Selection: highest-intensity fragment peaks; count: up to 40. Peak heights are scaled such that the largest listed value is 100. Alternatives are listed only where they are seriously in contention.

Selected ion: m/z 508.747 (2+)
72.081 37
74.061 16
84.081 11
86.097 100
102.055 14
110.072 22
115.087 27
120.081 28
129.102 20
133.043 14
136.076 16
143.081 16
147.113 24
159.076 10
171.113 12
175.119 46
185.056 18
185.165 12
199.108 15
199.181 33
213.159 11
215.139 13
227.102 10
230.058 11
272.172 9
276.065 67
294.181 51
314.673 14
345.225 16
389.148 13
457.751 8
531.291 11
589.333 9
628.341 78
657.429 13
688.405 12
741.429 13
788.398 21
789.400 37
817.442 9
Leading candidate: C(+57.02)DLPADAVR (confident)
Elemental formula: C41H69N13O15S
Cleavages seen: 5 of 8
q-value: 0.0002
Protein: TIR domain-containing protein (FRAAL0801, Q0RSJ2)
Residues whose order the peaks leave open: C1-D2, A5-D6, A7-V8
Interpreted peaks: 72.081 -> Imm-V; 86.097 -> Imm-L/I; 133.043 -> a1; 171.113 -> internal AV; 175.119 -> y1; 276.065 -> b2; 314.673 -> y6++; 345.225 -> y3; 389.148 -> b3; 531.291 -> y5; 628.341 -> y6; 741.429 -> y7

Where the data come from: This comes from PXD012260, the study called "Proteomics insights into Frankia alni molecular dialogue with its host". The sample was taken from Frankia alni ACN14a. Peptides were generated by digestion with trypsin. The peptides were measured on Q Exactive.